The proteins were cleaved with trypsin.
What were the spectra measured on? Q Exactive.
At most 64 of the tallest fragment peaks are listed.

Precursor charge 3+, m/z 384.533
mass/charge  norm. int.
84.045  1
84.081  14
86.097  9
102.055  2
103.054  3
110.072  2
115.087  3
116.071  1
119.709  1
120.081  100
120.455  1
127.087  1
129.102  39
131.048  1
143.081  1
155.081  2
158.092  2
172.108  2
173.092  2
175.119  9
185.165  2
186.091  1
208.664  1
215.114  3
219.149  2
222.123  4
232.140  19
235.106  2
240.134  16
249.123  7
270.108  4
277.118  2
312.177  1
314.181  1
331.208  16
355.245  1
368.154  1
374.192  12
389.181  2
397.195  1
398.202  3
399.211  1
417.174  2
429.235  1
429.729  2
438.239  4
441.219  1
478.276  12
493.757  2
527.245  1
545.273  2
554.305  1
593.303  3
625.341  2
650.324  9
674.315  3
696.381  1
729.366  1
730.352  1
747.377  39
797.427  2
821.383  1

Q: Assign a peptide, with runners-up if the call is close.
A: FEKPGDFVGR, near certain

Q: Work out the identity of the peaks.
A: imm. E-18 = 84.045; imm. K-17 = 84.081; imm. E = 102.055; imm. F = 120.081; int. PG-28 = 127.087; int. PG = 155.081; y1-17 = 158.092; y1 = 175.119; y2-17 = 215.114; y2 = 232.140; a2 = 249.123; int. PGD = 270.108; b2 = 277.118; y3-17 = 314.181; y3 = 331.208; y7^2+ = 374.192; int. KPGD = 398.202; int. PGDF = 417.174; y8-18^2+ = 429.235; y8-17^2+ = 429.729; y8^2+ = 438.239; y4 = 478.276; y9-18^2+ = 493.757; y5 = 593.303; y6 = 650.324; b6 = 674.315; y7-18 = 729.366; y7-17 = 730.352; y7 = 747.377; b7 = 821.383

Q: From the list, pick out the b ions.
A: b2, b6 and b7.

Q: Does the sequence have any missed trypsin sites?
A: Missed sites: 0.

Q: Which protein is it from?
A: Aminomethyltransferase (gcvT, A0A9R0U761), residues 261 to 270.